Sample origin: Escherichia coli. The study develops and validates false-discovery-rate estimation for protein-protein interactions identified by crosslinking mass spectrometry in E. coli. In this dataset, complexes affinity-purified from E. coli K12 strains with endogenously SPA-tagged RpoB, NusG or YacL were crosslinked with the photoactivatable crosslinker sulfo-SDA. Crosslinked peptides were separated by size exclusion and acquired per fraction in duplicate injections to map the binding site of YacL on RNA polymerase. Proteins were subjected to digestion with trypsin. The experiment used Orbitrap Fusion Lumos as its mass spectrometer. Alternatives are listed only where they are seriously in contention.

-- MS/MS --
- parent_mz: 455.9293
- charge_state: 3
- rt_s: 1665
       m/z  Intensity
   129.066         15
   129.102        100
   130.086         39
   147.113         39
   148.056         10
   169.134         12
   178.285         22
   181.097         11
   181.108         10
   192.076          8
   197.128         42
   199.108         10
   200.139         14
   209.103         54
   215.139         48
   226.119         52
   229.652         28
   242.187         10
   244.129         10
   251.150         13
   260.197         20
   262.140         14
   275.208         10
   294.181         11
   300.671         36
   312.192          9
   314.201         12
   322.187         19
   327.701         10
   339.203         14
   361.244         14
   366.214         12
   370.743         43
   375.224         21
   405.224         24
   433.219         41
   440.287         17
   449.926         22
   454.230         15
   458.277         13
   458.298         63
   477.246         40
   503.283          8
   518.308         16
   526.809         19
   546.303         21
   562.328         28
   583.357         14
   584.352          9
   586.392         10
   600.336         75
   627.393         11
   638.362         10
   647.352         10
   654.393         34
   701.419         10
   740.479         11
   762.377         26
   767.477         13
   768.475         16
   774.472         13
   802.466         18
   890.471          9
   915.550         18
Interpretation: EIAHLTDKPTLK
Confidence in the match: 0.99
Other possibilities: none close
Mods: none
Molecular formula: C61H104N16O19
Mass error: -0.2 ppm
Share of listed intensity explained: 50%
Protein match: Protoporphyrinogen IX dehydrogenase [quinone] (hemG, P0ACB6)
Taxon: Escherichia coli
Annotated peaks:
| m/z | ion |
|---|---|
| 129.102 | y1-H2O |
| 130.086 | y1-NH3 |
| 147.113 | y1 |
| 215.139 | a2 |
| 226.119 | b4++ |
| 229.652 | y4++ |
| 242.187 | y2-H2O |
| 260.197 | y2 |
| 294.181 | int PTL-H2O |
| 312.192 | int PTL |
| 322.187 | int IAH |
| 361.244 | y3 |
| 433.219 | b4-H2O |
| 440.287 | y4-H2O |
| 449.926 | precursor-H2O+++ |
| 458.277 | y8++ |
| 458.298 | y4 |
| 526.809 | y9++ |
| 546.303 | b5-H2O |
| 562.328 | y10++ |
| 586.392 | y5 |
| 647.352 | b6-H2O |
| 701.419 | y6 |
| 762.377 | b7-H2O |
| 802.466 | y7 |
| 890.471 | b8-H2O |
| 915.550 | y8 |